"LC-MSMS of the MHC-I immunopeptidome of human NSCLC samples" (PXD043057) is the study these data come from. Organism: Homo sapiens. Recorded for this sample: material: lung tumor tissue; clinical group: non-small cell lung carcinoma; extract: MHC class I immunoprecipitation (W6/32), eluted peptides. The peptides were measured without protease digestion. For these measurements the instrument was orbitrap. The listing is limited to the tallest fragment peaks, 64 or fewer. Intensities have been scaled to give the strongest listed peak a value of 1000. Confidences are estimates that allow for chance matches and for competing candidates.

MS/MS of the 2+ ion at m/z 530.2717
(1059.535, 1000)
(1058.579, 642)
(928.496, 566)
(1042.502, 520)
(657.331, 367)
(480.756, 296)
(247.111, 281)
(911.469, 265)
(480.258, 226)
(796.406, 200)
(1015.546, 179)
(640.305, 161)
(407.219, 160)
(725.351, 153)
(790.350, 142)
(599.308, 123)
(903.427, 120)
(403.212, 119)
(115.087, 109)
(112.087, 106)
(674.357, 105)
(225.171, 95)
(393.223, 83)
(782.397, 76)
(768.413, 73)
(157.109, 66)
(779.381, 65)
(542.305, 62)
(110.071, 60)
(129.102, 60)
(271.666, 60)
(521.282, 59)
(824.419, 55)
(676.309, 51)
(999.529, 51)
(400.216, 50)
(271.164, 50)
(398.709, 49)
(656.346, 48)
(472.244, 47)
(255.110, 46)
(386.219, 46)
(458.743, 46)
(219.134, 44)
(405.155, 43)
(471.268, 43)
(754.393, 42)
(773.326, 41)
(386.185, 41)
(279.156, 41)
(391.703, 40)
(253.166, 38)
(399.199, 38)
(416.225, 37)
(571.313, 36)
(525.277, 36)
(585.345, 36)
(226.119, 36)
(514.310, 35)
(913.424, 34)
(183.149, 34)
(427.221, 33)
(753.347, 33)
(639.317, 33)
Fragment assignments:
112.087	imm R-NH3
157.109	y(1)-H2O
253.166	b(2)-NH3
386.185	y(3)-NH3
403.212	y(3)
471.268	b(4)
514.310	a(5)
525.277	b(5)-NH3
542.305	b(5)
639.317	b(6)-H2O
640.305	b(6)-NH3
657.331	b(6)
676.309	y(6)
773.326	y(7)-NH3
790.350	y(7)
903.427	y(8)
1059.535	parent
Peptide: RLNSADPMR [0.75]
Precursor neutral mass: 1058.529 Da